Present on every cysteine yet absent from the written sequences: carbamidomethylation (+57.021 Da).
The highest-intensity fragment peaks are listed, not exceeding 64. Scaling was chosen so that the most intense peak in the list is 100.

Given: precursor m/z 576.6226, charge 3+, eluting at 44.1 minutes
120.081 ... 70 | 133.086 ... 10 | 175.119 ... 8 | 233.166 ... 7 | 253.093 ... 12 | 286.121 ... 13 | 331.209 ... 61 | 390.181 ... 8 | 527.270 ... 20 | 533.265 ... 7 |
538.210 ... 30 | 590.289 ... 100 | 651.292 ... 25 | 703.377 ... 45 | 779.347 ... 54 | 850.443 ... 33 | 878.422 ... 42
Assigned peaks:
175.12  y1 +R
331.21  y3 +GV
533.27  y5 +SD
590.29  y6 +G
703.38  y7 +L
850.44  y8 +F
253.09  b2 +DH
538.21  b5 +PGM
651.29  b6 +I
779.35  b7 +Q
390.18  b7²⁺
878.42  b8 +V
286.12  internal PGM
120.08  Imm-F
Peptide call: DHPGMIQVFLGSDGVR, secure
Mods: none; Molecular formula: C75H118N22O23S; Theoretical neutral mass: 1726.8461 Da; Precursor mass error: -0.1 ppm; Cleavages seen: 10 of 15; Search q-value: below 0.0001; Observed mass: 1726.846 Da; Order not fixed by the main ion series: D1-H2, P3-M5, S12-D13, G14-V15

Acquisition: Sample species: Arabidopsis thaliana. Proteins were digested with trypsin. Acquisition: HCD on Q Exactive.